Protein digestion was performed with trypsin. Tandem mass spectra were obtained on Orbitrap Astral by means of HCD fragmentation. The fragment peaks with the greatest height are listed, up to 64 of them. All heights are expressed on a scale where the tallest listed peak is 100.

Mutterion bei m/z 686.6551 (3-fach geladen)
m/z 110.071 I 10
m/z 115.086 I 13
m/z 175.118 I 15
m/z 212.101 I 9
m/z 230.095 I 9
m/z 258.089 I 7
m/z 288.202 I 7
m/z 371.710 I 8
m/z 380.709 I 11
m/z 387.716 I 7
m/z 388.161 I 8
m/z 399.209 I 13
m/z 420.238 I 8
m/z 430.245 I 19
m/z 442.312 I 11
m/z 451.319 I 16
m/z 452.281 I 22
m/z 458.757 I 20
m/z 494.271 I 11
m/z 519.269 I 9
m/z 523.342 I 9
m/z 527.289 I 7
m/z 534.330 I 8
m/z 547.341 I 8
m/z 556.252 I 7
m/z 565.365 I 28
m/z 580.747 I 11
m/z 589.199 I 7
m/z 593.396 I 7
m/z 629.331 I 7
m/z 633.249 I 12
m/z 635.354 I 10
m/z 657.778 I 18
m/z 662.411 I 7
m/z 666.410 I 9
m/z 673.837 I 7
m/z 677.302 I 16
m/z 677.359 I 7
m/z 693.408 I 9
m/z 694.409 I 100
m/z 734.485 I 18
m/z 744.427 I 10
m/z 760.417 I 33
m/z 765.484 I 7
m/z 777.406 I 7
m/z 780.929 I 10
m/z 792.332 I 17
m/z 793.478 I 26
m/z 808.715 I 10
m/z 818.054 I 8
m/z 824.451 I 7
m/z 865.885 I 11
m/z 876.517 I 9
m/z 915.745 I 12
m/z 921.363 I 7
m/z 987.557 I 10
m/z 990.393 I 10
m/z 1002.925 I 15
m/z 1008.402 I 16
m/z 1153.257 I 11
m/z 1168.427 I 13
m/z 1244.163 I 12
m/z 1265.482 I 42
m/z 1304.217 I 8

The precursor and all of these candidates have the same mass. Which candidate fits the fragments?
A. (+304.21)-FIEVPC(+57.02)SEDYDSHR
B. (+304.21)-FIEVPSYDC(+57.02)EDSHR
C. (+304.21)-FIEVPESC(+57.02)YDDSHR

Answer: A

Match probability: 99%
Fragment ions:
* 110.071 = imm H
* 175.118 = y1
* 230.095 = int(PC(+57.02)-CO)
* 258.089 = int(PC(+57.02))
* 399.209 = y3
* 452.281 = b1
* 565.365 = b2
* 633.249 = y10++
* 666.410 = a3
* 677.302 = y5
* 694.409 = b3
* 765.484 = a4
* 792.332 = y6
* 793.478 = b4
* 921.363 = y7
* 990.393 = y8-H2O
* 1008.402 = y8
* 1168.427 = y9
* 1265.482 = y10